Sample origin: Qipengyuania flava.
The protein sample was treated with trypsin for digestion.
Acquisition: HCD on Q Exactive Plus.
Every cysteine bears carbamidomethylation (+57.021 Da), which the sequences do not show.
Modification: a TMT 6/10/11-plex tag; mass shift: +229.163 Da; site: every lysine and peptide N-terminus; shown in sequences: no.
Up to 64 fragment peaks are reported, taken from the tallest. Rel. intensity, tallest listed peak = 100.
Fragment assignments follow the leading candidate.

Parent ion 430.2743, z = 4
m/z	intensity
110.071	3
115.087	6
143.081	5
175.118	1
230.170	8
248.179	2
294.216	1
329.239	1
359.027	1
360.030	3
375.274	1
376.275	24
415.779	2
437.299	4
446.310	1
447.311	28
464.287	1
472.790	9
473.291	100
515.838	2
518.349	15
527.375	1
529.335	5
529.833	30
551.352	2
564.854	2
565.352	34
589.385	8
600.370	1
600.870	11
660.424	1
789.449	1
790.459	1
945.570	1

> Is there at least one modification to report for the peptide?
No modifications to list.

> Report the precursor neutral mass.
That works out to 1717.068 Da: (m/z − 1.00728) × 4.

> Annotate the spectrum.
{"int(AA-CO)": 115.087, "int(AA)": 143.081, "intact tag": 230.170, "b1^2": 294.216, "y1": 376.275, "b4^2": 415.779, "y2": 447.311, "b5-H2O^2": 464.287, "b5^2": 473.291, "y3": 518.349, "b6^2": 529.833, "b7^2": 565.352, "y4": 589.385, "b8^2": 600.870, "y5": 660.424, "b5": 945.570}

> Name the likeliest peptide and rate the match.
KVGSDIAAAAK, probability 99%

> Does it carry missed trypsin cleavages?
1 missed: after K1.